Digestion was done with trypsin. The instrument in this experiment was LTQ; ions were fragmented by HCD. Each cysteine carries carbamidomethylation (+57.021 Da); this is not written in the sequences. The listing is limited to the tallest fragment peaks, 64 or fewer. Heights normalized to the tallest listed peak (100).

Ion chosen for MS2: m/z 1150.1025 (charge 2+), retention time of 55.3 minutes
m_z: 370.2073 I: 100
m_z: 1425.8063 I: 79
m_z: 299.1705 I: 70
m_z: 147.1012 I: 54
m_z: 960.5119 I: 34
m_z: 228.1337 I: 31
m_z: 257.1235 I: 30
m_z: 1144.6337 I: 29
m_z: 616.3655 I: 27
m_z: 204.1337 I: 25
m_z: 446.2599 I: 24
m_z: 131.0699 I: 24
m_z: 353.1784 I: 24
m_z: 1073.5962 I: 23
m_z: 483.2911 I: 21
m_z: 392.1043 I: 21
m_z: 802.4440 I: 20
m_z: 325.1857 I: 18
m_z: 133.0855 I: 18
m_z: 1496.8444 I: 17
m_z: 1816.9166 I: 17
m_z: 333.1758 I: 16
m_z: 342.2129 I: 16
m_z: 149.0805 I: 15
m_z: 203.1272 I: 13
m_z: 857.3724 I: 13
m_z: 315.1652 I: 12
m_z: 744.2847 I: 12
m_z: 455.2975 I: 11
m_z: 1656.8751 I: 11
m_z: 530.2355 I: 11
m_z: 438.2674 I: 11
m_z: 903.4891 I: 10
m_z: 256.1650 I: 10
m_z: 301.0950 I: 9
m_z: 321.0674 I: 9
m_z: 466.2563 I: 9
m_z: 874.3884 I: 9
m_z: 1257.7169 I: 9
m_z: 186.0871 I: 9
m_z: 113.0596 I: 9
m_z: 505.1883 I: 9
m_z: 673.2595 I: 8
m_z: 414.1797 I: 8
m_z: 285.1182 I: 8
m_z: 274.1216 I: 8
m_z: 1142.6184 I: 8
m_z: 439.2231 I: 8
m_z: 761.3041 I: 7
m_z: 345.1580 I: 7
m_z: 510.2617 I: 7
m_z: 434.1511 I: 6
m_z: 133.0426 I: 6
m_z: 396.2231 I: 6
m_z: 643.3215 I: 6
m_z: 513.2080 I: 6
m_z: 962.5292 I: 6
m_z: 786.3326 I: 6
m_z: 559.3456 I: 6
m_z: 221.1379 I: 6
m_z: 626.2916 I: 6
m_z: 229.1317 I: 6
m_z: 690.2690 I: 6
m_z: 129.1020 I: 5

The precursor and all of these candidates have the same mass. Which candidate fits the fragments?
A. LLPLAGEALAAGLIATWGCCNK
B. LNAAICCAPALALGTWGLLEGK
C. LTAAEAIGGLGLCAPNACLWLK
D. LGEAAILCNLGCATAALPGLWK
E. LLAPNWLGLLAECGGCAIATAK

B
Matches among the b and y ions: 0 for A, 21 for B, 0 for C, 0 for D and 0 for E.

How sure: 98%
Peak labels:
y1-H2O: 129.1020
imm C(cam): 133.0426
int NA: 186.0871
y2: 204.1337
b2: 228.1337
int AAI: 256.1650
int NAA: 257.1235
int IC: 274.1216
b3: 299.1705
y3-H2O: 315.1652
int CC: 321.0674
y3: 333.1758
a4: 342.2129
int AIC: 345.1580
b4-NH3: 353.1784
b4: 370.2073
int CCA: 392.1043
int ICC: 434.1511
y4: 446.2599
a5: 455.2975
b5: 483.2911
int AICC: 505.1883
y5: 559.3456
y6: 616.3655
b6-NH3: 626.2916
b6: 643.3215
b7-NH3: 786.3326
y7: 802.4440
b8: 874.3884
y8: 903.4891
y9: 960.5119
y10: 1073.5962
y11: 1144.6337
y12: 1257.7169
y14: 1425.8063
y15: 1496.8444
y16: 1656.8751
y17: 1816.9166